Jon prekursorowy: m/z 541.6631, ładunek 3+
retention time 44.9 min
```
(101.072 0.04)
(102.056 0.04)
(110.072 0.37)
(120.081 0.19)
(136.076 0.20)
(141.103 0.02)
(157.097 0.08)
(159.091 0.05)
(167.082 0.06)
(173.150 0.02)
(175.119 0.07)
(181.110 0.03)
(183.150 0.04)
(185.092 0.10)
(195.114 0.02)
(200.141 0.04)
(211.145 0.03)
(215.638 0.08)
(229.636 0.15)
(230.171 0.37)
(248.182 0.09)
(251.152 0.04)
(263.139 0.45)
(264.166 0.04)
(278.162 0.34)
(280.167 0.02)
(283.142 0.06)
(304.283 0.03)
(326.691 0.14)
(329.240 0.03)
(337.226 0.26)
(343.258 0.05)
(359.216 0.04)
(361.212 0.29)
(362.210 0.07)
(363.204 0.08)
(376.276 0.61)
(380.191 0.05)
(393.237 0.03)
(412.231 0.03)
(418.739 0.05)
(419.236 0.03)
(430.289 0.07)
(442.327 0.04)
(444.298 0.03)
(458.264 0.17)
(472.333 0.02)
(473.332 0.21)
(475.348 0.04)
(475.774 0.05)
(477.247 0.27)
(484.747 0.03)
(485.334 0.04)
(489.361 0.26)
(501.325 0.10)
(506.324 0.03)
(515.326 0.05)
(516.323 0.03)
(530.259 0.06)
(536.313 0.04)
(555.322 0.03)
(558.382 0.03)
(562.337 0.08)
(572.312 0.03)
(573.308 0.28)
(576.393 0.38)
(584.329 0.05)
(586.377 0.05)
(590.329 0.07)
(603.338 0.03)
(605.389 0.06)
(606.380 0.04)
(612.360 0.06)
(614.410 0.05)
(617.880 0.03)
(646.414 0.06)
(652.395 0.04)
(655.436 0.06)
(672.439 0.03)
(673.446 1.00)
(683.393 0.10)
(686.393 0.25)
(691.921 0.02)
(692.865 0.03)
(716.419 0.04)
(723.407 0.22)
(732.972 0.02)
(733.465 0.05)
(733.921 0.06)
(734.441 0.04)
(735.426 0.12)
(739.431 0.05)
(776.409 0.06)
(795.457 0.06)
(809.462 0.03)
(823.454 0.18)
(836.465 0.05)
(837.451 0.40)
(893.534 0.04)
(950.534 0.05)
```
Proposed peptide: [TMT6plex]-MPPPANLPSLK[TMT6plex] [near certain]
Modifications: a TMT 6/10/11-plex tag on the N-terminus and a TMT 6/10/11-plex tag on K11 | Elemental formula: C69[13C]8H129N15[15N]2O18S | Theoretical neutral mass: 1621.9631 Da | Intensity explained: 44% | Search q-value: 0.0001 | Neutral mass: 1621.967 Da
Labelled peaks: 230.171 [whole tag], 283.142 [internal-PAN], 337.226 [y4^2], 361.212 [b1], 363.204 [internal-PPPA], 376.276 [y1], 380.191 [internal-PPAN], 458.264 [b2], 472.333 [y2-NH3], 477.247 [internal-PPPAN], 489.361 [y2], 555.322 [b3], 558.382 [y3-H2O], 576.393 [y3], 590.329 [internal-PPPANL], 655.436 [y4-H2O], 673.446 [y4], 723.407 [b5], 837.451 [b6], 950.534 [b7]

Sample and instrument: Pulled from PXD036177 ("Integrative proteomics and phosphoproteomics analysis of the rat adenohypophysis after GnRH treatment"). Biological source: Rattus norvegicus. Sample conditions: material: adenohypophysis; multiplexed conditions: negative control and GnRH (gonadorelin) treated. Digestion enzyme: trypsin. The fragmentation method was HCD, and the measurements were made on Q Exactive HF.